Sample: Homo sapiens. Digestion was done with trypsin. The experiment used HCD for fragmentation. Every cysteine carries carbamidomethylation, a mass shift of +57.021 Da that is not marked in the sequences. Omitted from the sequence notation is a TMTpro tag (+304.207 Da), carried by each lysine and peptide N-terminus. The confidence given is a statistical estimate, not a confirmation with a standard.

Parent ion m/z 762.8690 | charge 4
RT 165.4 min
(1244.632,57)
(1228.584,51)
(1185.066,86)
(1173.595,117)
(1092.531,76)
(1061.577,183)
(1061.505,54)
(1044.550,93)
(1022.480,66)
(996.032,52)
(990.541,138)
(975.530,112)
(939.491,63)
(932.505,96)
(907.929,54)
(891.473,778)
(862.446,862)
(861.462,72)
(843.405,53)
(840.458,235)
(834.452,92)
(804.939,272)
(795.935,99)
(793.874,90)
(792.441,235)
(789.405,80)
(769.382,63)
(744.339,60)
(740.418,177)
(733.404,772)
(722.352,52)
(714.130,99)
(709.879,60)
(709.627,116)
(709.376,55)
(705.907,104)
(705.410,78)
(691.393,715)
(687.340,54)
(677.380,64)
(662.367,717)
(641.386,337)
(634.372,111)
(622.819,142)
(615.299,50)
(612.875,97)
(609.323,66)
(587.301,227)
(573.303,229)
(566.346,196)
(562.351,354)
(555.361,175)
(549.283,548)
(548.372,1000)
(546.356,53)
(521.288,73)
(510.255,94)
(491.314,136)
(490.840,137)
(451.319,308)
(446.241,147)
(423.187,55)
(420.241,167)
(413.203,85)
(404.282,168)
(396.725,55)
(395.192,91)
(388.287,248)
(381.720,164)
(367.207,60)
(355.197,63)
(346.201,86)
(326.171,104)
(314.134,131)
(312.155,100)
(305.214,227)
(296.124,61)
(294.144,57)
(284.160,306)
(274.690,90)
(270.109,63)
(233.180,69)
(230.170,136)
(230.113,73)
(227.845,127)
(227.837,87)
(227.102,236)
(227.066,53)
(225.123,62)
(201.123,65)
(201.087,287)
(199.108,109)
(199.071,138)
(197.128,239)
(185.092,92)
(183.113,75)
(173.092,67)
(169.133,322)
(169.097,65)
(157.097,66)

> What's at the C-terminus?
K = lysine.

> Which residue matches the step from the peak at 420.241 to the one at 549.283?
The observed gap, 129.042, agrees with the residue mass of glutamate (E), 129.043.

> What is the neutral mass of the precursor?
(m/z − 1.00728) × 4 = 3047.447 Da.

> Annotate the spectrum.
y2 = 548.372 | b5 = 862.446 | b4 = 733.404 | b3 = 662.367 | b2 = 549.283 | EK internal = 562.351 | y6++ = 641.386 | y1 = 451.319 | AE internal = 201.087 | y9-H3PO4++ = 804.939 | y10-H3PO4++ = 840.458 | cleaved tag = 305.214 | y8-H3PO4++ = 740.418 | y4++ = 555.361 | b1 = 420.241 | y3++ = 490.840 | b8-H3PO4 = 1173.595 | b6 = 975.530 | a3 = 634.372 | y7++ = 705.907 | y5++ = 612.875 | b7-H3PO4 = 1044.550 | a5 = 834.452 | y2++ = 274.690 | y8++ = 789.405 | a4 = 705.410 | a2 = 521.288 | AE-CO internal = 173.092 | DEK internal = 677.380 | b9-H3PO4 = 1244.632 | y4-H2O++ = 546.356

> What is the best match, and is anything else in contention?
DELAELS(ph)EAES(ph)EGDEKPK
Conf.: high, 99%
Could also be: n/a